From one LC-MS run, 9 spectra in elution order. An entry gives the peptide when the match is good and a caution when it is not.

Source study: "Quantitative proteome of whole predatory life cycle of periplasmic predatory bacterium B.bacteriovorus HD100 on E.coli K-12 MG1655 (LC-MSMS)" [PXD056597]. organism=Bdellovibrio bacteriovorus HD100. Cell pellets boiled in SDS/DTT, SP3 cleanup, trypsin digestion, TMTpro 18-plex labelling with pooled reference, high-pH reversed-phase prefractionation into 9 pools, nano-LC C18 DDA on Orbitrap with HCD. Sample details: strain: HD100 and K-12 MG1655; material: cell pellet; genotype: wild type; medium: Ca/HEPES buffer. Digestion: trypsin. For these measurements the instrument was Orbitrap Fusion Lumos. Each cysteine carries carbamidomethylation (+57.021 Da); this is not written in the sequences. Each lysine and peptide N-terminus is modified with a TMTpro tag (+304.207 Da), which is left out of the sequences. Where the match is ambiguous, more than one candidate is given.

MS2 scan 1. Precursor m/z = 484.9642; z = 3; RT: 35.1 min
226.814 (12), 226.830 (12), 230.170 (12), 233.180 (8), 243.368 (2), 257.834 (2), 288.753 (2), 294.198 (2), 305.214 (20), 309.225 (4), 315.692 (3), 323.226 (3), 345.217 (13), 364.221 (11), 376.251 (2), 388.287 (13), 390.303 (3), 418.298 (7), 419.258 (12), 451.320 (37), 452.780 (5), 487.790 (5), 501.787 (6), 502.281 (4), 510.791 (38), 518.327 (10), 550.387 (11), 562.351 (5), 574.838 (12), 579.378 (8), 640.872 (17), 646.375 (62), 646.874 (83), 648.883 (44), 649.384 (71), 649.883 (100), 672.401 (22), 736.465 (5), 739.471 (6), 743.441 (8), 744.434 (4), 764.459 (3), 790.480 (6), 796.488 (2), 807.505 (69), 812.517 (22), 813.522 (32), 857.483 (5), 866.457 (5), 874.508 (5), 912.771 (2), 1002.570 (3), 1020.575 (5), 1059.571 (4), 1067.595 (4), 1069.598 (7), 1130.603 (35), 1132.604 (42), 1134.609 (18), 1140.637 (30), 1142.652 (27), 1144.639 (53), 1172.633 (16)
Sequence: LRDANQK
Confidence: 0.50
Other candidates: something else - 0.50
Assignments:
305.21,cleaved tag
345.22,b3++
390.30,a1
418.30,b1
451.32,y1
501.79,b6++
562.35,y2-NH3
579.38,y2
672.40,b3-NH3
743.44,b4-NH3
764.46,y4
857.48,b5-NH3
874.51,b5
1002.57,b6

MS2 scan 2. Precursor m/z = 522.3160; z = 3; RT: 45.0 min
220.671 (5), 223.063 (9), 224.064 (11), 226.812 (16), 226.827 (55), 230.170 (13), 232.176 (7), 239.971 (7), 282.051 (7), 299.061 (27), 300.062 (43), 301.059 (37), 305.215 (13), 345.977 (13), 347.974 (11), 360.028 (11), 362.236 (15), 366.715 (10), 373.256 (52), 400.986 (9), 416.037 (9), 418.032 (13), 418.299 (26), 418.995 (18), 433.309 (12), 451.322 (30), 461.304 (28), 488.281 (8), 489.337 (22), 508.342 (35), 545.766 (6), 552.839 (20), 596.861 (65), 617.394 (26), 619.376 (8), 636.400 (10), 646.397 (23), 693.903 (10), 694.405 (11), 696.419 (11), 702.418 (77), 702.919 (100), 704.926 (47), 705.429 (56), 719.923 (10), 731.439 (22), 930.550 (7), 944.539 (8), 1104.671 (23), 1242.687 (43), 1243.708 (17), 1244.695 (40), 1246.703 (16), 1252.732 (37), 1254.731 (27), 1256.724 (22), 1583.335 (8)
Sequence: IAQNPTQGK
Confidence: 0.90
Backbone bonds with an ion: 7 of 8 | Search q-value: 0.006
Assignments:
305.22,cleaved tag
418.30,b1
433.31,y1-H2O
451.32,y1
489.34,b2
508.34,y2
617.39,b3
619.38,y3-NH3
636.40,y3
731.44,b4

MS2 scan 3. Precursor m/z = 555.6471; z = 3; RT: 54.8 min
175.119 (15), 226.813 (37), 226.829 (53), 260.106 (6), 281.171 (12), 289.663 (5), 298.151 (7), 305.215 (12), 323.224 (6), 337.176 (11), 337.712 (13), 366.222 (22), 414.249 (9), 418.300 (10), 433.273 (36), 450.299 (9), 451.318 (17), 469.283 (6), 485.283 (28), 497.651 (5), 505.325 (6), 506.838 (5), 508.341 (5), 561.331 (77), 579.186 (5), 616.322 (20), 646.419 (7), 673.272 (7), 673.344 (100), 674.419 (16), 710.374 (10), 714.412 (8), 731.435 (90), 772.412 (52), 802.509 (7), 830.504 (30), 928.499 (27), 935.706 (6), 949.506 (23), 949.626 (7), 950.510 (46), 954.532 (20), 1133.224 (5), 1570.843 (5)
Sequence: no reliable match

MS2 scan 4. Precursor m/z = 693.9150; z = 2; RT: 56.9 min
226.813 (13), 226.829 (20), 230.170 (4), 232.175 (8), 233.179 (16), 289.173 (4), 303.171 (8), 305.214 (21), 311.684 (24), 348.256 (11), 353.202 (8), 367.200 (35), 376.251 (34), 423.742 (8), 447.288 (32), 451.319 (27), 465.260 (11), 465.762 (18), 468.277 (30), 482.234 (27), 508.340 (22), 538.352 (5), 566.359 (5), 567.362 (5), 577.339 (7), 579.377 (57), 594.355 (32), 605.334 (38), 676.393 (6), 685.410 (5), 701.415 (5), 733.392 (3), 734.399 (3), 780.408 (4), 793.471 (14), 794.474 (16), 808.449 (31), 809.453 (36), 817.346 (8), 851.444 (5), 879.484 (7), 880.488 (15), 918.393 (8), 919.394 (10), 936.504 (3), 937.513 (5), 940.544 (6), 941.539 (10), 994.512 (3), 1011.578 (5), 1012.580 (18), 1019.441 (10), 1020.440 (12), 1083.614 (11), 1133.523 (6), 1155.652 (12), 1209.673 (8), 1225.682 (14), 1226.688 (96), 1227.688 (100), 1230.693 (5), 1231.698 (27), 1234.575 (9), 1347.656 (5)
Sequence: not identified
Several fragments fit a peptide of similar m/z: YHQLTLTTGYDGSYR (3+, m/z 693.69): y4 482.23, b2 605.33, b3 733.39, y7 817.35, y8 918.39, y9 1019.44

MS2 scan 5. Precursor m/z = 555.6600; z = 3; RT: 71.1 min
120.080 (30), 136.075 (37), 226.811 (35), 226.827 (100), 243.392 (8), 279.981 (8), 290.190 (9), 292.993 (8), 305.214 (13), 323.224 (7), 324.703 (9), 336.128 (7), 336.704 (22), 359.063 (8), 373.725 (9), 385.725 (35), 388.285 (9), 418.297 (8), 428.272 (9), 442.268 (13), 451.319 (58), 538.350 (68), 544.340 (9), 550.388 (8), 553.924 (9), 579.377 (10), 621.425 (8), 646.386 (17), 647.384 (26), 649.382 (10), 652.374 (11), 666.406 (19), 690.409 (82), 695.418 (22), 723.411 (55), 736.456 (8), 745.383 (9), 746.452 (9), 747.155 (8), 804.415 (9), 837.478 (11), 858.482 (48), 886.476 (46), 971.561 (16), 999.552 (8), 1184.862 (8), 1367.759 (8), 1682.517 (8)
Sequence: none found

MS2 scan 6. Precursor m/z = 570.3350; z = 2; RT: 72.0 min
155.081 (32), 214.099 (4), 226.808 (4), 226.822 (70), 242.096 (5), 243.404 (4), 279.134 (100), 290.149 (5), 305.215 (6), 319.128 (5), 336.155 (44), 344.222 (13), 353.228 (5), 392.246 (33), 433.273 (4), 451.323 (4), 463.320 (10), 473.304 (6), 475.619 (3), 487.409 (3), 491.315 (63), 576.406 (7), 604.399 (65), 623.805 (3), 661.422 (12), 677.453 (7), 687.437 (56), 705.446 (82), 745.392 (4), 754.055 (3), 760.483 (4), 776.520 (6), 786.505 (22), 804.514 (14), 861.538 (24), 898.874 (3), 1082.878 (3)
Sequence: no reliable match

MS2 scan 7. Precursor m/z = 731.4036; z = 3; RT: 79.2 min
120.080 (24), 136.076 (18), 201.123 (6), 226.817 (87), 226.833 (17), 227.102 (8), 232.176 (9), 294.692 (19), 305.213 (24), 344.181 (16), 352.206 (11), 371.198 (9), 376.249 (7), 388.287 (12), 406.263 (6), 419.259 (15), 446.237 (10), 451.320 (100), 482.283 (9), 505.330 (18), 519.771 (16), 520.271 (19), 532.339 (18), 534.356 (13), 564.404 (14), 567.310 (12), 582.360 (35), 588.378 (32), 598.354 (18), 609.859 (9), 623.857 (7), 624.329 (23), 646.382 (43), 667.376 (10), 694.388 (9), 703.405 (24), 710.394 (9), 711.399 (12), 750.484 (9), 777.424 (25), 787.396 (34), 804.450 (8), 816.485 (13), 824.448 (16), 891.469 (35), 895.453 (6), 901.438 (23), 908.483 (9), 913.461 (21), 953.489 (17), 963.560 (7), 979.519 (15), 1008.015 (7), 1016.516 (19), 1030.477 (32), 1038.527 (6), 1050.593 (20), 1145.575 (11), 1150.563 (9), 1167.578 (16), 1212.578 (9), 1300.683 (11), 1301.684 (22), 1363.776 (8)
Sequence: unassigned

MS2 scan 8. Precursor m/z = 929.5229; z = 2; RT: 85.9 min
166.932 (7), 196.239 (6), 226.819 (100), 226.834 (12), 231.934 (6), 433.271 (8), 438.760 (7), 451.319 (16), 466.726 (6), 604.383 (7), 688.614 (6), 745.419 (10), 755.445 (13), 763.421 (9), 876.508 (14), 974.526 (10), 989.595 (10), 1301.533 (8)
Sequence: no peptide assigned

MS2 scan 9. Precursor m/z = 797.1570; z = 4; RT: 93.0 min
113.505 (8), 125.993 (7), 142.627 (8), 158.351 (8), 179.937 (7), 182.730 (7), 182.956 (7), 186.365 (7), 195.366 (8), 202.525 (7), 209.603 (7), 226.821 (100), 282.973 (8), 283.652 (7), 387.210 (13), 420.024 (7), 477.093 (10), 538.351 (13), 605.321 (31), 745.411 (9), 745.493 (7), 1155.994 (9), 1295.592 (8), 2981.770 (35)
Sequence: no reliable match